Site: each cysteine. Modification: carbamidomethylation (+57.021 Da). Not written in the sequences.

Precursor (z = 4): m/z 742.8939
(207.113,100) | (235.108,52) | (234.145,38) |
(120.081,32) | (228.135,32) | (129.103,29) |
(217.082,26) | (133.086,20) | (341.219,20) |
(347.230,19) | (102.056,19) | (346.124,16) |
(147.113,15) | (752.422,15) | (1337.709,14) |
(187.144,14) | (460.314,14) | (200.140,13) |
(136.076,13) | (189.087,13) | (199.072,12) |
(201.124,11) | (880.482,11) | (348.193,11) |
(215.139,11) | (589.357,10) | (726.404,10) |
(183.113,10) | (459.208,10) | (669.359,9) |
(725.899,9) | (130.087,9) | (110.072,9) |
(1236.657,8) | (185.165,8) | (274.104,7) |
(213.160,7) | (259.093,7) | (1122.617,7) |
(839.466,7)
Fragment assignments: 147.113 is y1 +K, 234.145 is y2 +S, 347.230 is y3 +L, 460.314 is y4 +L, 589.357 is y5 +E, 752.422 is y6 +Y, 880.482 is y7 +Q, 1122.617 is y8 +K(+114.04), 1236.657 is y9 +N, 1337.709 is y10 +T, 669.359 is y10++, 725.899 is y11++ +L, 839.466 is y13++ +NL, 235.108 is b2 +SF, 348.193 is b3 +L, 129.103 is y1-H2O, 130.087 is y1-NH3, 207.113 is a2, 183.113 is int LS-H2O, 185.165 is int VL-CO, 187.144 is int LT-CO, 189.087 is int SE-CO, 199.072 is int SE-H2O, 200.140 is int LN-CO, 201.124 is int LS, 213.160 is int VL, 215.139 is int LT, 217.082 is int SE, 228.135 is int LN, 259.093 is int EE, 274.104 is int GSE, 341.219 is int LNL, 346.124 is int SEE, 459.208 is int LSEE, 102.056 is imm E, 120.081 is imm F, 136.076 is imm Y, 726.404 is y11++ 13C
What it could be:
* SFLSEELGSEVLNLLTNK(+114.04)QYELLSK (99%)
Elemental formula: C132H214N32O45; Calculated mass: 2967.5441 Da; Mass error: +0.8 ppm; Explained intensity: 96%; Organism: Homo sapiens; Neutral mass: 2967.546 Da

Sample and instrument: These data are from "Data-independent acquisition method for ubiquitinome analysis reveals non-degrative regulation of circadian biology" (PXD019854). Species sampled: Homo sapiens. Sample conditions: strain: U2OS; material: cells; treatment: MG132 (proteasome inhibitor); dose: 10 µM; time: 4 h; medium: DMEM with 10% fetal bovine serum; extract: diGly (K-ε-GG) antibody enrichment; fraction: pool P2. Digestion protease: trypsin. Spectra were recorded on Q Exactive using HCD fragmentation.